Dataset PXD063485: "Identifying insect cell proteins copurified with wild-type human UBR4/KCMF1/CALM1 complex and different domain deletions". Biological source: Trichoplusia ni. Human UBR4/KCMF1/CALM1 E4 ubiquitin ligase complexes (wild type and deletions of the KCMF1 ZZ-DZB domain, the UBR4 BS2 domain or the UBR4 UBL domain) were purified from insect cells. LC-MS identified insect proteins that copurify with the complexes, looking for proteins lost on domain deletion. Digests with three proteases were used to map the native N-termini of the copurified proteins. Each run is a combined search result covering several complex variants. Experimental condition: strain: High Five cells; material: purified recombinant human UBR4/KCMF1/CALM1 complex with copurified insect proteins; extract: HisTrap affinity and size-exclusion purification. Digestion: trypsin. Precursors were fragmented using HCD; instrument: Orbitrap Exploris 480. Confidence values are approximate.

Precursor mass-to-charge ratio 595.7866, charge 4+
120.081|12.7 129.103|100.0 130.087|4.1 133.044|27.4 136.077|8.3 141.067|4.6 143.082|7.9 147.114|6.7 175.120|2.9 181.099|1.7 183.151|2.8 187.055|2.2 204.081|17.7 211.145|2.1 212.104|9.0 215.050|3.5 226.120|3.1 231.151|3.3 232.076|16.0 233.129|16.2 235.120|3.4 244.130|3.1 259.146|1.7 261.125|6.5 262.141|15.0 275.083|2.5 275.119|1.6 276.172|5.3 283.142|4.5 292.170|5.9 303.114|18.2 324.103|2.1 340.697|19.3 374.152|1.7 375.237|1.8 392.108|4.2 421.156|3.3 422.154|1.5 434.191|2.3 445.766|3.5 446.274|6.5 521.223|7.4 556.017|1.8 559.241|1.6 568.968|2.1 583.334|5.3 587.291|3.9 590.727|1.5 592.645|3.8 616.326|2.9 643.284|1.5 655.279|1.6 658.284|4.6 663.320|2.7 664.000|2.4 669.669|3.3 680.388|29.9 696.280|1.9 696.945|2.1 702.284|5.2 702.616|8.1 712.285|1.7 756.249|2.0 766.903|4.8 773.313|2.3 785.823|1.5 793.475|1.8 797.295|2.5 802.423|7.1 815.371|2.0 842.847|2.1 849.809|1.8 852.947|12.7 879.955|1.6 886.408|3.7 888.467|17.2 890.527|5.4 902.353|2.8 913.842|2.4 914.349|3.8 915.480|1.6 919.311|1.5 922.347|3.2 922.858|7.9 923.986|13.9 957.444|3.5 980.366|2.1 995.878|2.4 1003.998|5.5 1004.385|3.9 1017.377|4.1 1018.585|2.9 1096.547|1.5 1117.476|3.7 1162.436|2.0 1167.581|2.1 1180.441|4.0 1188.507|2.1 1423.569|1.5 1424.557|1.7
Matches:
1. AAC(+57.02)AC(+57.02)AATAGERGDGAPLPHASLR: 99%
Calculated mass: 2379.1172 Da
Precursor error: +0.0 ppm
Protein's organism: Trichoplusia ni
Order taken from the database: G10-D14, G15-A16, S22-L23
Ions assigned: imm. C(cam) 133.044; b2+ 143.082; y1+ 175.120; internal-GAP 226.120; internal-AAT 244.130; a3+ 275.119; y5++ 292.170; b3+ 303.114; y6++ 340.697; b4+ 374.152; y3+ 375.237; internal-C(+57.02)AC(+57.02) 392.108; y8++ 445.766; y4+ 446.274; y17+++ 568.968; y5+ 583.334; y18+++ 592.645; y19+++ 616.326; y20+++ 669.669; y6+ 680.388; y15++ 766.903; b17-NH3++ 785.823; y7+ 793.475; y16++ 802.423; y17++ 852.947; y18-NH3++ 879.955; y18++ 888.467; y8+ 890.527; y19++ 923.986; y20++ 1003.998; y10+ 1018.585